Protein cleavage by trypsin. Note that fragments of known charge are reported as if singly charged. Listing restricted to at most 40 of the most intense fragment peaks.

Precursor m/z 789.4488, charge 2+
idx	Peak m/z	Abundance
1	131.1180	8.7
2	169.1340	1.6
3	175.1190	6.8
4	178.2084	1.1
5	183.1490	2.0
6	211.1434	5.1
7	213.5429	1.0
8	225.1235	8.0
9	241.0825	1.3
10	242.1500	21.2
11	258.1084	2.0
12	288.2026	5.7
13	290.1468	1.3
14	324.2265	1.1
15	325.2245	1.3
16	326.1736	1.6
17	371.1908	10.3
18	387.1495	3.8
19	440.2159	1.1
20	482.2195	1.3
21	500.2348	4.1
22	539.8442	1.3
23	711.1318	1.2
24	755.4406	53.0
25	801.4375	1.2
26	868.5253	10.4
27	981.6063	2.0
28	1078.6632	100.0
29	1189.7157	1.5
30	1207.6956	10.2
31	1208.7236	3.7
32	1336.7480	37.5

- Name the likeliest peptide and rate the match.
  LQEEPLLPAALIDR (99%)

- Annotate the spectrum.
  175.1190 y1, 183.1490 int(PL-CO), 211.1434 int(PL), 225.1235 b2-NH3, 242.1500 b2, 258.1084 int(QE), 290.1468 y2, 324.2265 int(PLL), 371.1908 b3, 387.1495 int(QEE), 482.2195 b4-H2O, 500.2348 b4, 755.4406 y7, 868.5253 y8, 981.6063 y9, 1078.6632 y10, 1207.6956 y11, 1336.7480 y12